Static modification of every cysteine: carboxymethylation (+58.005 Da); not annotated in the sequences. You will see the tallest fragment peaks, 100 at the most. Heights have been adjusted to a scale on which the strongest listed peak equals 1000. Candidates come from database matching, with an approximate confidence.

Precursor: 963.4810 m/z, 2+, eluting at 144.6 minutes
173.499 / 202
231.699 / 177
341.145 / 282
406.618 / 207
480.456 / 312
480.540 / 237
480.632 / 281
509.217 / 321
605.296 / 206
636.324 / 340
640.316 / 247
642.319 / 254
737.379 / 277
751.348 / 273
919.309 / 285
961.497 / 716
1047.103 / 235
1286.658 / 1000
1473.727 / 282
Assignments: 636.324: y5 | 751.348: y6 +N[Deamidated] | 961.497: y8 +PL | 1286.658: y11 +PLD | 341.145: b4 | 640.316: b6 +IW
Leading candidate: GPADIWPLDPLN[Deamidated]GAWFR
Probability correct: 0.90
Runners-up: none
Chemical formula: C92H128N22O24 | Mass error: +0.1 ppm | Explained intensity: 47%

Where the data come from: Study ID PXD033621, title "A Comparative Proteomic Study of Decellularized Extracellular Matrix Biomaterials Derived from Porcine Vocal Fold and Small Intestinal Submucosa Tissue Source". The specimen is from Sus scrofa. Recorded for this sample: material: vocal fold; treatment: decellularized. Peptides were generated by digestion with trypsin. Measured on Orbitrap Fusion.